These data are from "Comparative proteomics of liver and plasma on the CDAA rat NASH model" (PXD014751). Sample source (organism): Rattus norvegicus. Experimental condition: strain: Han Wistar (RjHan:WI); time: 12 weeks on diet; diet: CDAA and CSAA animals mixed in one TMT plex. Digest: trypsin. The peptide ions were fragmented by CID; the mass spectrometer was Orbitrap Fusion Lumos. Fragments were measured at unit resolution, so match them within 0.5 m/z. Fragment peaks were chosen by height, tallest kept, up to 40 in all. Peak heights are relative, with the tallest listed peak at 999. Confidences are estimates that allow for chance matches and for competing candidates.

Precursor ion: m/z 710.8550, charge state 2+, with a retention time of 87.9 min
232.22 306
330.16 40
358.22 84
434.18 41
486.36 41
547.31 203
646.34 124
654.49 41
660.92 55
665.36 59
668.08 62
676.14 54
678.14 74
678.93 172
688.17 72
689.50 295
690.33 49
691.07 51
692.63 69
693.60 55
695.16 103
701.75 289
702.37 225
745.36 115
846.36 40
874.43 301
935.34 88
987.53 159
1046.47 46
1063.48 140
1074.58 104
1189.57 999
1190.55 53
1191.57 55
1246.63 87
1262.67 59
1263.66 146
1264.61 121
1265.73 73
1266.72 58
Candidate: (tmt)-QQC(cam)VELSDGR
Match probability: 99%
Modified residues: a TMT 6/10/11-plex tag on the N-terminus and carbamidomethylation on C3 | Elemental formula: C54[13C]4H98N17[15N]O21S | Error: -1.7 ppm | Explained intensity: 61% | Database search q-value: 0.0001 | Precursor neutral mass: 1419.695 Da | Residues whose order the peaks leave open: none
Peak annotations: 232.22 y2 | 434.18 y4 | 547.31 y5 | 935.34 y8 | 1063.48 y9 | 358.22 b1 | 486.36 b2 | 646.34 b3 | 745.36 b4 | 874.43 b5 | 987.53 b6 | 1074.58 b7 | 1189.57 b8 | 1246.63 b9 | 846.36 a5 | 701.75 precursor-H2O++ | 1190.55 b8 isotope